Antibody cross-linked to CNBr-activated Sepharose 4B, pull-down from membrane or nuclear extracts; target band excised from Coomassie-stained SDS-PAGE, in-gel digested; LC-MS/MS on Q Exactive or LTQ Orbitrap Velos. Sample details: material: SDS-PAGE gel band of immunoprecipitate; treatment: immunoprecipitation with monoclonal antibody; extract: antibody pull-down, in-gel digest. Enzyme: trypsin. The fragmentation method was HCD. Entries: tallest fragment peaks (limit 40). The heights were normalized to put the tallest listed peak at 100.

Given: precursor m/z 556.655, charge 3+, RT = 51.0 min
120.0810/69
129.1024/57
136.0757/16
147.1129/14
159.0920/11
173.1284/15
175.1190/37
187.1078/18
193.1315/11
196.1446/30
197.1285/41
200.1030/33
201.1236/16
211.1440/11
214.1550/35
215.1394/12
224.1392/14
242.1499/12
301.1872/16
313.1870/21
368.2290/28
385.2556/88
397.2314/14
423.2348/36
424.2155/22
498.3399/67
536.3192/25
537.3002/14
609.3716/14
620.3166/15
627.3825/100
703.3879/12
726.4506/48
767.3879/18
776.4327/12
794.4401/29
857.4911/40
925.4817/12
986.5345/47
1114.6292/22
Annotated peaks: y(1) +R = 175.1190 | y(3) +PL = 385.2556 | y(3)(2+) = 193.1315 | y(4) +L = 498.3399 | y(5) +E = 627.3825 | y(6) +V = 726.4506 | y(7) +M = 857.4911 | y(8) +E = 986.5345 | y(9) +K = 1114.6292 | b(2) +QL = 242.1499 | b(3) +A = 313.1870 | y(3)-17 = 368.2290 | y(5)-18 = 609.3716 | b(2)-18 = 224.1392 | b(4)-18 = 423.2348 | b(4)-17 = 424.2155 | b(5)-18 = 536.3192 | b(5)-17 = 537.3002 | b(7)-17 = 794.4401 | b(7)-18(2+) = 397.2314 | b(8)-17 = 925.4817 | a(2) = 214.1550 | internal-AQ = 200.1030 | internal-LP = 211.1440
What it could be:
  QLAQIKEMVELPLR	firm
PTMs: none
Elemental formula: C74H130N20O21S
Theoretical neutral mass: 1666.9440 Da
Neutral mass: 1666.943 Da
Order taken from the database: Q1-L2, Q4-I5, P12-L13